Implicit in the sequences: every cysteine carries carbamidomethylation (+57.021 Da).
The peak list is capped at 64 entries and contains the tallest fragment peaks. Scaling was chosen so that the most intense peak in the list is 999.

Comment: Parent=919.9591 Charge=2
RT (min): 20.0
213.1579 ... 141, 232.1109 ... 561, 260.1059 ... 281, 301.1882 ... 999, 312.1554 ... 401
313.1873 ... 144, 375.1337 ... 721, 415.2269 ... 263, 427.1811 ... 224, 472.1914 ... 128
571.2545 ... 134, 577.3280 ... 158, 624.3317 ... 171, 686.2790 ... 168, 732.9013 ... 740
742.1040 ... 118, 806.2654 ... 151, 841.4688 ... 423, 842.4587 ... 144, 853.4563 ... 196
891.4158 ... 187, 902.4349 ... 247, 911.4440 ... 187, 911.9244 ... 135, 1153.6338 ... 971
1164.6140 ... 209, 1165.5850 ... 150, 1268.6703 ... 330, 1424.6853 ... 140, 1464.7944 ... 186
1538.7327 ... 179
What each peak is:
ion	m/z
y3 +PGK	301.1882
y4 +N	415.2269
y8	841.4688
y11 +PSK	1153.6338
y11(2+)	577.3280
y12 +D	1268.6703
y14 +PV	1464.7944
y14(2+)	732.9013
b2 +CV	260.1059
b3 +D	375.1337
b4 +P	472.1914
b5 +V	571.2545
b6 +D	686.2790
b13	1424.6853
b14 +N	1538.7327
a2	232.1109
prec-17(2+)	911.4440
internal VDP	312.1554
internal PSK	313.1873
internal DPVD	427.1811
internal PVDPSK	624.3317
Assignment: CVDPVDPSKPVMVNPGK (prob. 99%)
Share of listed intensity explained: 82%
Cleavages seen: 8 of 16
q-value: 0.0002
Order taken from the database: C1-V2, P7-K9, P10-V13, P15-K17

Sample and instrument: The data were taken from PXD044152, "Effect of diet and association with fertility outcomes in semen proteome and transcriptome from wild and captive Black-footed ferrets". The sample comes from Mustela nigripes. The sample: material: semen (pooled by diet group); method: C18 nanoLC 60 min, Orbitrap Exploris 480, data-dependent acquisition. For digestion, trypsin was used.